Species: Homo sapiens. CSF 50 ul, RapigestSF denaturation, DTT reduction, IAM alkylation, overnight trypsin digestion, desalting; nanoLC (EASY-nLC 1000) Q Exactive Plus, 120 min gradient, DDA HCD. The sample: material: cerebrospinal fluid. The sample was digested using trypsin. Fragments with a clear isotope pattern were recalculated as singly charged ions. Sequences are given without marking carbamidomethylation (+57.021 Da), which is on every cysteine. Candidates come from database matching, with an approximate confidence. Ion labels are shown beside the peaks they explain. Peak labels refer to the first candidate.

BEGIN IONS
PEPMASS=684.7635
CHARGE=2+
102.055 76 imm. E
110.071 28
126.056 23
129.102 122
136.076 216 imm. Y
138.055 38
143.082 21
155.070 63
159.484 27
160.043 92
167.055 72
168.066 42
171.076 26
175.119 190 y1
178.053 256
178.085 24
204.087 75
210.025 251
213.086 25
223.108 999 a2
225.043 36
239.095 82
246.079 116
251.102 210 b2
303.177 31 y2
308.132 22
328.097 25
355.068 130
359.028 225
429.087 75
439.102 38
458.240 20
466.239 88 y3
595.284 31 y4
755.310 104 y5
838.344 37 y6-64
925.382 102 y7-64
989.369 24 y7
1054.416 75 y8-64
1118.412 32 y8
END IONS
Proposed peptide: SYESM(ox)CEYQR
Probability correct: 99%
Molecular formula: C55H81N15O22S2
Backbone bonds with an ion: 7 of 9
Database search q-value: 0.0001
Protein match: SPARC-related modular calcium-binding protein 1 (SMOC1, Q9H4F8)
Observed mass: 1367.512 Da